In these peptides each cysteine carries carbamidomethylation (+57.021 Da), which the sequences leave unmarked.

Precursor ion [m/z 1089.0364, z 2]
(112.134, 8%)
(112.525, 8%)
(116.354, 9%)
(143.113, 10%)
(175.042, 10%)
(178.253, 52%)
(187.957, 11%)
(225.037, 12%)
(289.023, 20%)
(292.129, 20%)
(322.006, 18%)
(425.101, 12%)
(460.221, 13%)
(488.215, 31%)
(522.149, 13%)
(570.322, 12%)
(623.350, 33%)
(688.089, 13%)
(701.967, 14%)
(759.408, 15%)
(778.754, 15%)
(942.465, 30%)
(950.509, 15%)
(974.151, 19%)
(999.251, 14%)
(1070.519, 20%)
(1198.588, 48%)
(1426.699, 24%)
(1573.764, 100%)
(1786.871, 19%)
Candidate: GYAVNVFDIQQGFDNPQVR[Label:13C(6)15N(4)] (90%)
Precursor error: +0.3 ppm
Bond coverage: 8 of 18
Species: Homo sapiens
Observed mass: 2176.058 Da
Order taken from the database: G1-A3, N5-V6, D8-I9, G12-D14, N15-R19
Interpreted peaks:
* 292.129 = b3
* 488.215 = b5-NH3
* 623.350 = y5
* 942.465 = y8
* 1070.519 = y9
* 1198.588 = y10
* 1426.699 = y12
* 1573.764 = y13
* 1786.871 = y15

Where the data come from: Material from Homo sapiens was analysed. Recorded for this sample: strain: Jurkat T cells with heavy-labelled Raji B cells; material: PD-1-OST affinity-purified complexes from cell lysate; extract: Strep-Tactin affinity purification. The peptides come from proteins digested with trypsin. Note that the instrument was Orbitrap Fusion Lumos. Where isotope peaks gave a fragment's charge, it was converted to its singly charged m/z.